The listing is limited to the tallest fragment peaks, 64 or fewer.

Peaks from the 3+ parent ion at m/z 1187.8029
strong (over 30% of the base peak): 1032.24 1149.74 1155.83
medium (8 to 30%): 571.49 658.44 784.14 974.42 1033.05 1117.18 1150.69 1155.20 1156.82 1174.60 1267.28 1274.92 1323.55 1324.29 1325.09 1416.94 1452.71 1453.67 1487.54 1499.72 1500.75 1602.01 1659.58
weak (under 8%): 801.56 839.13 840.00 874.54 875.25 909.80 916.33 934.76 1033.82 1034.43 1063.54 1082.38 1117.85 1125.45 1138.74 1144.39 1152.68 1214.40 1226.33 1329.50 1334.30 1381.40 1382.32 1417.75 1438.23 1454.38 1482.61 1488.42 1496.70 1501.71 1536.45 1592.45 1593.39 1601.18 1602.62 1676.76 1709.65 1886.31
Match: ESQEQQANNNADAVDEAAGS[Phospho]EPT[Phospho]EEESPIDVK
Certainty: 70%
Other contenders: ESQEQQANNNADAVDEAAGS[Phospho]EPTEEES[Phospho]PIDVK (prob. 25%)
The doubt is over which residue is modified.
Measured neutral mass: 3560.387 Da
Assignments for the first candidate:
* 571.49 = y5
* 658.44 = y6
* 839.13 = y14 2+
* 874.54 = y15 2+
* 974.42 = y17 2+
* 1032.24 = y18 2+
* 1117.18 = y20 2+
* 1155.20 = precursor-H3PO4 3+
* 1174.60 = y21 2+
* 1267.28 = y23 2+
* 1274.92 = b24-H3PO4 2+ or y24-H3PO4 2+
* 1323.55 = y11 or b24 2+
* 1324.29 = y24 2+
* 1329.50 = b12
* 1381.40 = y25 2+
* 1416.94 = y26 2+
* 1452.71 = y12
* 1453.67 = y12 M+1
* 1482.61 = b14-NH3
* 1499.72 = b14
* 1500.75 = b14 M+1
* 1601.18 = b29 2+
* 1602.62 = y13-NH3
* 1659.58 = b31-H3PO4 2+ or y14-NH3
* 1676.76 = y14

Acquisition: This sample is of Arabidopsis thaliana origin. Sample conditions: strain: Columbia-0; genotype: wild type; time: 10 d growth, 5 min treatment; medium: modified Murashige and Skoog liquid medium with 1% sucrose; extract: soluble fraction, phosphopeptides enriched by TiO2; fraction: SCX fraction 3. The data come from LTQ Orbitrap. Fragment tolerance: 0.5 m/z.